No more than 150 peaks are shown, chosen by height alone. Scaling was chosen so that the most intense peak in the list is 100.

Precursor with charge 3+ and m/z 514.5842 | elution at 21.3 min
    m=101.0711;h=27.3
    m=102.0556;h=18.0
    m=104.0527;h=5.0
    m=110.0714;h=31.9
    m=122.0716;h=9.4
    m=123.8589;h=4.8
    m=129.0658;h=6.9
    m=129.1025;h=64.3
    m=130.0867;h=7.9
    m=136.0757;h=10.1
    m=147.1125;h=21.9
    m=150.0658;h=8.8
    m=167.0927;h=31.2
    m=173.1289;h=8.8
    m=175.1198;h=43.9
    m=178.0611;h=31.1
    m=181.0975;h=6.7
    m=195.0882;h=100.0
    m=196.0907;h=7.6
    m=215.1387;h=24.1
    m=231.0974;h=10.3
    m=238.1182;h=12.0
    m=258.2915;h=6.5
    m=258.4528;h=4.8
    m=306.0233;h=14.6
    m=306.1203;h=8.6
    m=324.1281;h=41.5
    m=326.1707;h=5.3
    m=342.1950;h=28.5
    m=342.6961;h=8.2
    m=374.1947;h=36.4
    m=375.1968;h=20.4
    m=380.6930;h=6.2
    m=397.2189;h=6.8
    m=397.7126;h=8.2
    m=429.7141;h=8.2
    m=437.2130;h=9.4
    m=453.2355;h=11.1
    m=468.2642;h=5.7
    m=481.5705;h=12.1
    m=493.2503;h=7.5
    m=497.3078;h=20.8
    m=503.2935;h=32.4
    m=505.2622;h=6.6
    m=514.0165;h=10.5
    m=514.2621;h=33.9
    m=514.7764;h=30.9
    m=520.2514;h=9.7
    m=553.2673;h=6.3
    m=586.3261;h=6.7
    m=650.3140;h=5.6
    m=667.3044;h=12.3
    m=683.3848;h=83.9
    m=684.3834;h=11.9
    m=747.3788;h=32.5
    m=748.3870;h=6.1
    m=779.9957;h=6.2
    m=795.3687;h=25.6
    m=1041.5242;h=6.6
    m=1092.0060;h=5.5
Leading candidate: GHEITEQPM(+15.99)KAER
Reliability: almost certain
Elemental formula: C63H104N20O23S
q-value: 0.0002
From protein: Arylsulfatase F (ARSF, P54793)
Taxon: Homo sapiens
Order not shown by the fragments: G1-H2, T5-E6, P8-M9, K10-E12
Peak labels:
175.1198 → y1
503.2935 → y4
747.3788 → y6
374.1947 → y6²⁺
553.2673 → y9²⁺
195.0882 → b2
324.1281 → b3
437.2130 → b4
667.3044 → b6
795.3687 → b7
586.3261 → y5-CH4SO
683.3848 → y6-CH4SO
342.1950 → y6-CH4SO²⁺
429.7141 → y7-NH3²⁺
306.1203 → b3-H2O
520.2514 → b5-H2O
167.0927 → a2
493.2503 → precursor-CH4SO³⁺
215.1387 → internal IT
231.0974 → internal TE
101.0711 → imm. Q
102.0556 → imm. E
104.0527 → imm. M
110.0714 → imm. H
196.0907 → b2 13C
342.6961 → y6-CH4SO²⁺ 13C
684.3834 → y6-CH4SO 13C
748.3870 → y6 13C

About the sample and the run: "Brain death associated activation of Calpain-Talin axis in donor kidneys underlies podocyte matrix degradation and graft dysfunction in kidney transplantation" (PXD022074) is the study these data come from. Material from Homo sapiens was analysed. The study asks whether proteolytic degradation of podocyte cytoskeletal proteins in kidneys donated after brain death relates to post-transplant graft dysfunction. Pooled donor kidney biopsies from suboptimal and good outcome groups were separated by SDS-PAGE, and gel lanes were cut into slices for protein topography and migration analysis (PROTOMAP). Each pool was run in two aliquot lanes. Biopsies homogenised in RIPA with inhibitors; pools of five per outcome separated by SDS-PAGE, lanes cut into horizontal slices, in-gel reduction, alkylation and trypsin digestion; nano-UHPLC-MS/MS on Q Exactive HF, label-free. Sample details: run type: fraction series; material: kidney cortex biopsy, pooled; fraction: gel slice 14. The peptides come from proteins digested with trypsin. Instrument = Q Exactive HF.